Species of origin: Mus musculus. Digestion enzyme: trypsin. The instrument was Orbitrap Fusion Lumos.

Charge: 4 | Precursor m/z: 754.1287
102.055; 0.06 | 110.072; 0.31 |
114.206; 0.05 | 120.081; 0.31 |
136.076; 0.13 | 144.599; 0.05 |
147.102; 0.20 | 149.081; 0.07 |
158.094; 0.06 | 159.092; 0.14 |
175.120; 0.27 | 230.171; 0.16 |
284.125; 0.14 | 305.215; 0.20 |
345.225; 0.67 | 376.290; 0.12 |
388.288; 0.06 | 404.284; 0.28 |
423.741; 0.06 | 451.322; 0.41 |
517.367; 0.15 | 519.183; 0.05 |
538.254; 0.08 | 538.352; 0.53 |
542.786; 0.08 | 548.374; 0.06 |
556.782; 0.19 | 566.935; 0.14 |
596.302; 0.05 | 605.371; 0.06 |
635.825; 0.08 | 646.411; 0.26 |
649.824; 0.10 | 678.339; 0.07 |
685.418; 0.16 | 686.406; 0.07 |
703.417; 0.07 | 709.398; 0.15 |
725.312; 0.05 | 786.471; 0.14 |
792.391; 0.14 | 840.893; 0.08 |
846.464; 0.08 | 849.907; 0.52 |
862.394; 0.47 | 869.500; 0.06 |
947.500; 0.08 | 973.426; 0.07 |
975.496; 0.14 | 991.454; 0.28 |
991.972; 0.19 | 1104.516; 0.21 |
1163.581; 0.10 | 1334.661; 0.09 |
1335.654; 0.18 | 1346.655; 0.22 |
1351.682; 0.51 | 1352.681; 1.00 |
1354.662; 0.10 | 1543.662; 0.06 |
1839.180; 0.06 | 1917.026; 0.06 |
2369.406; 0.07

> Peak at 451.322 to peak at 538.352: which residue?
A gap of 87.030 fits serine (S), residue mass 87.032.

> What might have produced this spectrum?
[+304.2071]-FWAHEHWGLDDPADVM[+15.9949]TFSK[+304.2071] - 0.99

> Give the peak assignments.
y1+	451.322
y2+	538.352
y3+	685.418
y4+	786.471
b3+	709.398
b4+	846.464
b4++	423.741
b5+	975.496
b6++	556.782
b7++	649.824
b8++	678.339
b10++	792.391
b11++	849.907
b11+++	566.935
b14++	991.454
y5-CH4SO+	869.500
b11-H2O++	840.893
internal-DPA	284.125
immonium E	102.055
immonium H	110.072
immonium F	120.081
immonium W	159.092
whole tag	305.215

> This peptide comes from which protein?
4-aminobutyrate aminotransferase, mitochondrial (Abat, P61922), residues 338 to 357.